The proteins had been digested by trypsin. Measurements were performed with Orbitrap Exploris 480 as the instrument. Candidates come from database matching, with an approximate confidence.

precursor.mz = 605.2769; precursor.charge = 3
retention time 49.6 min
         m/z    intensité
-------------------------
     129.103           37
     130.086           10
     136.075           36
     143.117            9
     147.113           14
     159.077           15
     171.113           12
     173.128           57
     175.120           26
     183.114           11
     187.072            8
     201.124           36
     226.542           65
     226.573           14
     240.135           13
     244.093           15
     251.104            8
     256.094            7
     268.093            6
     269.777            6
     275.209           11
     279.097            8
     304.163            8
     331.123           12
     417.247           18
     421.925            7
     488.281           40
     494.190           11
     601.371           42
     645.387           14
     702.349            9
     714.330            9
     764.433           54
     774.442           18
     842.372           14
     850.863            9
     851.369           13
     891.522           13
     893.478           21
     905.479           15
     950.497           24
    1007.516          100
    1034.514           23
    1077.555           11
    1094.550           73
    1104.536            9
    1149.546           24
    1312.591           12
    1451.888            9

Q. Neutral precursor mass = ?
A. 1812.809 Da, which is the difference m/z − 1.00728 multiplied by 3.

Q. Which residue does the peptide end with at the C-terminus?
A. Lysine, written K.

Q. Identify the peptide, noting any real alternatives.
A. IGTDDYDEMEEQLKK (0.99)

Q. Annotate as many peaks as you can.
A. {"147.113": "y1 +K", "275.209": "y2 +K", "645.387": "y5 +EQL", "774.442": "y6 +E", "905.479": "y7 +M", "1034.514": "y8 +E", "1149.546": "y9 +D", "1312.591": "y10 +Y", "714.330": "y11(2+) +D", "850.863": "y14(2+) +GTD", "171.113": "b2 +IG", "129.103": "y1-H2O", "130.086": "y1-NH3", "842.372": "y14-NH3(2+)", "143.117": "a2", "136.075": "immonium Y", "851.369": "y14(2+) M+1"}
Probably co-isolated: LSGGEYIALER, 2+, precursor 604.32. Ions: y1 175.120, b2 201.124, y2 304.163, y3 417.247, y4 488.281, y5 601.371, y6 764.433, y7 893.478, y8 950.497, y9 1007.516, y10 1094.550